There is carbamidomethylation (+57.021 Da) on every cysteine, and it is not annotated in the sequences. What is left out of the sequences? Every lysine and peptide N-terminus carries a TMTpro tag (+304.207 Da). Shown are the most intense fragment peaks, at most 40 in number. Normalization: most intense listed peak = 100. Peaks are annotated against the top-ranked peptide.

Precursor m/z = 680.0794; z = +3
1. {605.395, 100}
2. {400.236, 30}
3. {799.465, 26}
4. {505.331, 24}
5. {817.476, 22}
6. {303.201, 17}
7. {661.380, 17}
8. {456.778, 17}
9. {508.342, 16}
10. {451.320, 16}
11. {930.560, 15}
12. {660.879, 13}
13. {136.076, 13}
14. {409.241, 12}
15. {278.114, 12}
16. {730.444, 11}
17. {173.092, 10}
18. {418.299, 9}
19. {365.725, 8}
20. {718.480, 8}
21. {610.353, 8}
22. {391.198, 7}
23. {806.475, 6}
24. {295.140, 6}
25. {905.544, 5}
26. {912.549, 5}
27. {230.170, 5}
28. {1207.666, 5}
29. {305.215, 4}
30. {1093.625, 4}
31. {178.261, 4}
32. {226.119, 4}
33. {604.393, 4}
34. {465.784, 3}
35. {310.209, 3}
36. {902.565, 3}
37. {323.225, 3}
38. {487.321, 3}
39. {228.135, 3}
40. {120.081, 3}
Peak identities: y1 +K 451.320, y2 +G 508.342, y3 +P 605.395, y3++ 303.201, y4 +L 718.480, b1 +L 418.299, b2 +S 505.331, b4 +PQ 730.444, b5 +S 817.476, b6 +I 930.560, b7 +Y 1093.625, b8 +N 1207.666, b2-H2O 487.321, b5-H2O 799.465, b6-H2O 912.549, a6 902.565, internal PQ 226.119, internal NL 228.135, internal YN 278.114, internal IYN 391.198, immonium Y 136.076, cleaved tag 305.215
Candidate: LSPQSIYNLLPGK (0.99)
Mods: only the fixed ones; Theoretical neutral mass: 2037.2120 Da; Mass error: +2.2 ppm; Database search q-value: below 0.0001; Order taken from the database: P3-Q4

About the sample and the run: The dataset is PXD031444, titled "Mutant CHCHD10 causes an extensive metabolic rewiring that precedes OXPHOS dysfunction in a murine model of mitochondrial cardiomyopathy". The sample comes from Mus musculus. Sample conditions: material: heart. Cleaved with trypsin. Peptides were fragmented with HCD and the spectra were recorded on Orbitrap Fusion Lumos.